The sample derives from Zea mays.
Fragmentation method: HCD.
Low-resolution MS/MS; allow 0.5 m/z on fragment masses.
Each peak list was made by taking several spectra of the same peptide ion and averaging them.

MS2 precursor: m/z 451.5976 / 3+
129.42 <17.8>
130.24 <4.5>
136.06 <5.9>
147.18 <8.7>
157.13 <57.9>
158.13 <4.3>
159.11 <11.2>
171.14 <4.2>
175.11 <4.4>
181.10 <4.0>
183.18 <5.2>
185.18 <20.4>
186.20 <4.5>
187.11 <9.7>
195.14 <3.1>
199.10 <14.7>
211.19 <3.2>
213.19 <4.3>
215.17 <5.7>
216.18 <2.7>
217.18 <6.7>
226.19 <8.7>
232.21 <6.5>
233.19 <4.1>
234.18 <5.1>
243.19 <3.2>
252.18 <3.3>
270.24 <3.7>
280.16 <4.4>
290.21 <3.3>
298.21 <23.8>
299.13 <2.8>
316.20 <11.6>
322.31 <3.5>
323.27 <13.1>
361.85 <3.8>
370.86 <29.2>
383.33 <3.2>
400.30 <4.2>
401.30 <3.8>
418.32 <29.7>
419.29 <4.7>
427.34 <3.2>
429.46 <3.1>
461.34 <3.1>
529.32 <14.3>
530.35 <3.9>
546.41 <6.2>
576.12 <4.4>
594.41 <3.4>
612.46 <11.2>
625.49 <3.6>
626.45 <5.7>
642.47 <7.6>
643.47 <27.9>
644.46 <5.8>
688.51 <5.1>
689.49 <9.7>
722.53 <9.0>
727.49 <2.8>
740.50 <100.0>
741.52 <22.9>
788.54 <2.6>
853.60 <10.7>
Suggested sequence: ALESVLPPKPSSK 99%
Modified residues: none | Elemental formula: C61H105N15O19 | Monoisotopic mass: 1351.7711 Da | Intensity explained: 62% | Backbone bonds with an ion: 8 of 12 | Stretches of unproven order: A1-L2, E3-V5, P10-S11
Annotated peaks:
147.18: y1
234.18: y2
418.32: y4
546.41: y5
643.47: y6
322.31: y6^2
740.50: y7
370.86: y7^2
853.60: y8
427.34: y8^2
185.18: b2
217.18: y2-NH3
400.30: y4-H2O
529.32: y5-NH3
625.49: y6-H2O
722.53: y7-H2O
298.21: b6-H2O^2
157.13: a2
419.29: y4 isotope
530.35: y5-NH3 isotope
644.46: y6 isotope
741.52: y7 isotope